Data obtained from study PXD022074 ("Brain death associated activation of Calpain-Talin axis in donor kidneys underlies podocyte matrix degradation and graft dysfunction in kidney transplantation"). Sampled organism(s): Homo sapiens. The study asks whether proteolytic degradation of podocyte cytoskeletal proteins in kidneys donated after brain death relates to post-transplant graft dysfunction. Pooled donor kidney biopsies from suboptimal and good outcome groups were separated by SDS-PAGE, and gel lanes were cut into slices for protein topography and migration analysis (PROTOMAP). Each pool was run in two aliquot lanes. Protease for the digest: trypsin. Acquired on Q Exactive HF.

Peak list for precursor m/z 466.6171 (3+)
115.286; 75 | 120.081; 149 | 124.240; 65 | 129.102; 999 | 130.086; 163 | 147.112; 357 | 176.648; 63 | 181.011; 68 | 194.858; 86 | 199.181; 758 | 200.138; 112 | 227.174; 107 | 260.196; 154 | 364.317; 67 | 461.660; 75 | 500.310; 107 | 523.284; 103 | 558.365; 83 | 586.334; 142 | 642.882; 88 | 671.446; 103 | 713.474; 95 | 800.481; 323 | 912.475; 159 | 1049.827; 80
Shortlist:
1. LLGDAKELANILK, confident, 99%
PTMs: none
Theoretical neutral mass: 1396.8290 Da
Intensity explained: 76%
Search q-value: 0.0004
Precursor neutral mass: 1396.829 Da
Order not fixed by the main ion series: G3-D4, A5-K6, A9-I11
Ions assigned:
y1-H2O+	129.102
y1-NH3+	130.086
y1+	147.112
a2+	199.181
AK internal	200.138
b2+	227.174
y2+	260.196
y9++	500.310
y5+	558.365
y11++	586.334
y12++	642.882
y6+	671.446
y7+	800.481